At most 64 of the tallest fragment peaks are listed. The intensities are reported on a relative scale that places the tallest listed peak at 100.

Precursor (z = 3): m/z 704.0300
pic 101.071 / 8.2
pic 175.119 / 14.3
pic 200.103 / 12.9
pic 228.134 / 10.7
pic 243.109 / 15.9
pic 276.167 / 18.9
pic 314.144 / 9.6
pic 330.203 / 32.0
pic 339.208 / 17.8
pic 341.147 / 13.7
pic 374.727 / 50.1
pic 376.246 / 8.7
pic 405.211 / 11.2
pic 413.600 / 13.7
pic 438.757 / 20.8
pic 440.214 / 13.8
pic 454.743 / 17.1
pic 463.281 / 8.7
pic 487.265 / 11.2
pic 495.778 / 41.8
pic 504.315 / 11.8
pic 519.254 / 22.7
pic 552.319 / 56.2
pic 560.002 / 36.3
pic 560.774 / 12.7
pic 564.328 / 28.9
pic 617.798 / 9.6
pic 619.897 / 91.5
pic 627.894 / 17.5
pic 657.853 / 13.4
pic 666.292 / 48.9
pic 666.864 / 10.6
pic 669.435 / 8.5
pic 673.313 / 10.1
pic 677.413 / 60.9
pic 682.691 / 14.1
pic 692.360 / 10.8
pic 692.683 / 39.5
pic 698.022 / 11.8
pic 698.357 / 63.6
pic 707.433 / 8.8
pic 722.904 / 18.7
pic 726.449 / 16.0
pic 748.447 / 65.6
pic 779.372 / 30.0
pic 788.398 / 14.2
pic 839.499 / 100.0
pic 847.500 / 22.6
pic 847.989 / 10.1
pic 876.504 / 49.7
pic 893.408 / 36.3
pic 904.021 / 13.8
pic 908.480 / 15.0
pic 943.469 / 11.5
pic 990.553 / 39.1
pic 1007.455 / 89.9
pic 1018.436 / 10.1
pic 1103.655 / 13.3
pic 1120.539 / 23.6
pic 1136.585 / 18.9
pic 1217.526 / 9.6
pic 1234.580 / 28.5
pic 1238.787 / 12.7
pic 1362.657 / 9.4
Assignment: (+304.21)-SATLAQNLNNLM(+15.99)NETR
Confidence: very strong
Not ruled out: nothing close
PTMs: an iTRAQ 8-plex tag on the N-terminus and oxidation on M12
Molecular formula: C79[13C]7H148N27[15N]O31S
Calculated monoisotopic mass: 2109.0791 Da
Precursor mass error: -5.2 ppm
Backbone bonds with an ion: 14 of 15
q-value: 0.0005
What each peak is:
m/z 101.071: imm. Q
m/z 175.119: y1
m/z 200.103: AQ internal
m/z 228.134: NL internal
m/z 243.109: QN internal
m/z 276.167: y2
m/z 314.144: AQN internal
m/z 405.211: y3
m/z 463.281: b2
m/z 519.254: y4
m/z 560.774: y9 2+
m/z 564.328: b3
m/z 617.798: y10 2+
m/z 666.292: y5
m/z 673.313: y11-NH3 2+
m/z 677.413: b4
m/z 698.022: prec-H2O 3+
m/z 698.357: prec-NH3 3+
m/z 748.447: b5
m/z 779.372: y6
m/z 876.504: b6
m/z 893.408: y7
m/z 990.553: b7
m/z 1007.455: y8
m/z 1103.655: b8
m/z 1120.539: y9
m/z 1234.580: y10
m/z 1362.657: y11

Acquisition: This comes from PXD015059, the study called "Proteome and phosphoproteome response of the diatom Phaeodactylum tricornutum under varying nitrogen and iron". Derived from Phaeodactylum tricornutum. Recorded for this sample: material: cells. The digesting enzyme was trypsin. Spectrometer: LTQ Orbitrap Velos.